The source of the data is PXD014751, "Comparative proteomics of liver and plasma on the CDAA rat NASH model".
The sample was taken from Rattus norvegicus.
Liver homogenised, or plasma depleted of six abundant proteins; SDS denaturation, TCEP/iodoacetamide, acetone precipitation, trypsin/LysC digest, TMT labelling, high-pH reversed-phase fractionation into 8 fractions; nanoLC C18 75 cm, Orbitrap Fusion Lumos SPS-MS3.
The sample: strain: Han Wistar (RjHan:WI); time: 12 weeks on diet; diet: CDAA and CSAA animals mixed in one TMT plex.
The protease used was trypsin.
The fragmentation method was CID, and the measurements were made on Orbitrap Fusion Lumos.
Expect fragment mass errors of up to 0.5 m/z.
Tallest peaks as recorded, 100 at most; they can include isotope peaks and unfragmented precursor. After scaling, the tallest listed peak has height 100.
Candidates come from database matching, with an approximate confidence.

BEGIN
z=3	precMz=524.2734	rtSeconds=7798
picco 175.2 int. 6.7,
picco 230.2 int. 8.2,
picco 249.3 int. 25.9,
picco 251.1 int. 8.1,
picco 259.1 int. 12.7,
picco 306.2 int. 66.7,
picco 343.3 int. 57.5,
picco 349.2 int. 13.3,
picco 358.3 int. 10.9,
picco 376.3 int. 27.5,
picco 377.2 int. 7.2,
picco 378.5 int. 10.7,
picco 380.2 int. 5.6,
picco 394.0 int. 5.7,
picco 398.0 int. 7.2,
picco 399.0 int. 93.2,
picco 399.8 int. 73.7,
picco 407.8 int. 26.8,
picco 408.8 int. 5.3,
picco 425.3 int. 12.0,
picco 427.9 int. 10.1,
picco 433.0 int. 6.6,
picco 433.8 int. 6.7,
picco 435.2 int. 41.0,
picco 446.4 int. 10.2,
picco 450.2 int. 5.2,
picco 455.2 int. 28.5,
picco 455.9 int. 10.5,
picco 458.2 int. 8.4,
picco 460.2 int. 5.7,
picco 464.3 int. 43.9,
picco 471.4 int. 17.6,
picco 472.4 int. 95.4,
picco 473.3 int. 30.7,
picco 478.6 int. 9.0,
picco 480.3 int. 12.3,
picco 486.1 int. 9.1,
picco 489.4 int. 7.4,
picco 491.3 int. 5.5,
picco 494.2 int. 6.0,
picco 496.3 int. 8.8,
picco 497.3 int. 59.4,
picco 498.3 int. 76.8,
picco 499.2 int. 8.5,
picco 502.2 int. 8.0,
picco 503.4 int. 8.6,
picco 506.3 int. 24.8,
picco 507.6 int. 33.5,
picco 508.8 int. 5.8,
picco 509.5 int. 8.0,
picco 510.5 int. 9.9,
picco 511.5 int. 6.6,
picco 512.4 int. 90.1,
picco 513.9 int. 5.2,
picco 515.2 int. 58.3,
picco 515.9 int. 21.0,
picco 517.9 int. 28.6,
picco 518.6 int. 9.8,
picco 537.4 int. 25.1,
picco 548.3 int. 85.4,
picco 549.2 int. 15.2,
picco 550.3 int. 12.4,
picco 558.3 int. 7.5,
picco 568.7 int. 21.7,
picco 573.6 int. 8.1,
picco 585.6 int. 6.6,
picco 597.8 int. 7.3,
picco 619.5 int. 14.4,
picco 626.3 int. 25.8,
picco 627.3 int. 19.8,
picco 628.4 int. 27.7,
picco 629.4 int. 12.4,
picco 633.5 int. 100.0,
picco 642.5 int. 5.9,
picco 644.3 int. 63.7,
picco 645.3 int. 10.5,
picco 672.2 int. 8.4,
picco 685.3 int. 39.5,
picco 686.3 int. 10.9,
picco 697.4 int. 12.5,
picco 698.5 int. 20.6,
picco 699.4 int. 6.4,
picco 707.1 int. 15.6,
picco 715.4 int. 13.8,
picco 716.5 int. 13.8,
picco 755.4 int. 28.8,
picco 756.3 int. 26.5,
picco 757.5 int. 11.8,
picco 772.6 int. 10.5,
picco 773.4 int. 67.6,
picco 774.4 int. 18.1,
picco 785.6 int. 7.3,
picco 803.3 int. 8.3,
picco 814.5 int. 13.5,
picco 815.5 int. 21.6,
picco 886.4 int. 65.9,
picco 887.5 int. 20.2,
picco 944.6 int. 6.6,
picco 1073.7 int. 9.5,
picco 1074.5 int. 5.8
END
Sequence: (+229.16)-IEGDELHLEMR
Certainty: 0.99
Elemental formula: C64[13C]4H112N17[15N]O22S; Calculated monoisotopic mass: 1569.8024 Da; Matched intensity: 45%; Bonds covered: 8 of 10; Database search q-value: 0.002; Protein match: Retinol-binding protein 1 (Rbp1, P02696); Residues: 111-121; Organism: Rattus norvegicus; Precursor neutral mass: 1569.798 Da; Order not shown by the fragments: I1-E2, G3-D4
Fragment matches: 175.2 [y1], 306.2 [y2], 343.3 [y5²⁺ or b1], 435.2 [y3], 464.3 [y7²⁺], 472.4 [b2], 473.3 [b2 isotope], 503.4 [b7-H2O²⁺], 512.4 [b7²⁺], 548.3 [y4], 549.2 [y4 isotope], 568.7 [b8²⁺], 626.3 [b4-H2O], 633.5 [b9²⁺], 644.3 [b4], 645.3 [b4 isotope], 685.3 [y5], 686.3 [y5 isotope], 755.4 [b5-H2O], 773.4 [b5], 774.4 [b5 isotope], 886.4 [b6], 887.5 [b6 isotope]